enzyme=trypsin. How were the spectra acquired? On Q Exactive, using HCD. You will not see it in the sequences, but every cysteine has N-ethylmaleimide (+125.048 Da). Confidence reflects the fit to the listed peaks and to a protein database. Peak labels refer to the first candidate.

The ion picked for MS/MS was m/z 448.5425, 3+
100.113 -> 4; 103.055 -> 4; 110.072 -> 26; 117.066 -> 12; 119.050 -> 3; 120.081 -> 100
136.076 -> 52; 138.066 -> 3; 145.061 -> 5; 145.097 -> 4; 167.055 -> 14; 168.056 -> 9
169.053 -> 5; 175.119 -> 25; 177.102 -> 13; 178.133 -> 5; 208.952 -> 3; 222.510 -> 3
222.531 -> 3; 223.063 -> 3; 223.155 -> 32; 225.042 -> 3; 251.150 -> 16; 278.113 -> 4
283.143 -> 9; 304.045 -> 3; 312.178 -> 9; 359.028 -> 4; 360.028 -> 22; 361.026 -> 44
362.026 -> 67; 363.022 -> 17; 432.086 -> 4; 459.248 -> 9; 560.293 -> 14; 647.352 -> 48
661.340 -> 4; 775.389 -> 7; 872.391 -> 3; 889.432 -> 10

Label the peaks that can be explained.
110.07 -> imm. H | 117.07 -> a2 | 120.08 -> imm. F | 136.08 -> imm. Y | 145.06 -> b2 | 175.12 -> y1 | 278.11 -> int YN | 312.18 -> y2 | 459.25 -> y3 | 560.29 -> y4 | 661.34 -> y5 | 775.39 -> y6 | 872.39 -> y7-17 | 889.43 -> y7

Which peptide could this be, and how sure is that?
SGFYNNTTFHR
Posterior probability: 0.99
Runners-up: none close

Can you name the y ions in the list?
y1, y2, y3, y4, y5, y6 and y7.